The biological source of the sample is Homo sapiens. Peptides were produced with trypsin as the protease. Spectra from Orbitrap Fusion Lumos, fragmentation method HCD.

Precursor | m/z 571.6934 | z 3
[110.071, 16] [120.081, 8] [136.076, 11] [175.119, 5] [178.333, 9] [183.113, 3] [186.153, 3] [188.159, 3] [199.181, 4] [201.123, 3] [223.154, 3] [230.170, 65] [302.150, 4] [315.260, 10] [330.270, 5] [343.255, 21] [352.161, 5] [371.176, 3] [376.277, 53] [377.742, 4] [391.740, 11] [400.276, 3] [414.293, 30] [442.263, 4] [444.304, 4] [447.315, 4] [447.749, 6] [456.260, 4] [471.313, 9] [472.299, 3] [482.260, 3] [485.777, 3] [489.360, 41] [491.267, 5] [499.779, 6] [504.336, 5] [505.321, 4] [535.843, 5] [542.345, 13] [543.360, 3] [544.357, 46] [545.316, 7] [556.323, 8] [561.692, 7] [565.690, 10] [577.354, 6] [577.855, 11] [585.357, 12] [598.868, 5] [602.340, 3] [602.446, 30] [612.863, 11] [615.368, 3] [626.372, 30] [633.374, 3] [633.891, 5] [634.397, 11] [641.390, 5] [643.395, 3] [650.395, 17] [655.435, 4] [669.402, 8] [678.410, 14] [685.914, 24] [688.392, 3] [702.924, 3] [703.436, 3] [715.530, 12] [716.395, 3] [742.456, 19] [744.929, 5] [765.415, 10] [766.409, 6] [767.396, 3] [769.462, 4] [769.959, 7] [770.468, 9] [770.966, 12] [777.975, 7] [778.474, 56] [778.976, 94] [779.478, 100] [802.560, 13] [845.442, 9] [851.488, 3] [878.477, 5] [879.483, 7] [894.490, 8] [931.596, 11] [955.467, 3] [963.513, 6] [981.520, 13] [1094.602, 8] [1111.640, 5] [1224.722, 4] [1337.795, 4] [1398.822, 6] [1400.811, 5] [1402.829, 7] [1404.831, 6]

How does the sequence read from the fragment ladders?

Since the precursor at m/z 571.6934 has charge 3+, its neutral mass is 1712.058 Da.

Stepping through the y ions from the C-terminus, beginning from water plus a proton (19.018):
y1 376.277: +357.259 = K(+229.16)
y2 489.360: +113.083 = L/I
y3 602.446: +113.086 = L/I
y4 715.530: +113.084 = L/I
y5 802.560: +87.030 = S
y6 931.596: +129.036 = E
End of the y ladder to MH+: 781.47 = an unread stretch

b ions, from the N-terminus, starting at a proton (1.007):
b1 343.255: +342.248 = L/I with the terminal +229.16
b2 414.293: +71.038 = A
b4 626.372: +212.079 = possibly D + P
b? 1111.640: +485.268 = an unread stretch
b? 1224.722: +113.082 = L/I
b? 1337.795: +113.073 = L/I
End of the b ladder to MH+ - H2O: 357.26 = K(+229.16)

From b 626.372, y 931.596 and the neutral mass: 156.10 = R

Sequence with mass gaps: (tmt)-LA(212.079 Da)RESLLLK(tmt). Read L as L or I.

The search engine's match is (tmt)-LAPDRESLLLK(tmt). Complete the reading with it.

212.079 Da is PD, whose residues add up to 212.080.
The peptide's calculated mass is 1712.060 Da.

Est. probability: 99%
Annotated peaks:
- 230.17: cleaved tag
- 315.26: a1
- 343.26: b1
- 376.28: y1
- 391.74: b5++
- 414.29: b2
- 447.75: b6-NH3++
- 456.26: b6++
- 489.36: y2
- 491.27: b7-NH3++
- 499.78: b7++
- 535.84: y7-NH3++
- 544.36: y7++
- 556.32: b8++
- 565.69: precursor-H2O+++
- 602.45: y3
- 612.86: b9++
- 626.37: b4
- 641.39: y9-H2O++
- 650.40: y9++
- 669.40: b10++
- 685.91: y10++
- 715.53: y4
- 802.56: y5
- 894.49: b6-NH3
- 931.60: y6
- 981.52: b7-NH3
- 1094.60: b8-NH3
- 1111.64: b8
- 1224.72: b9
- 1337.80: b10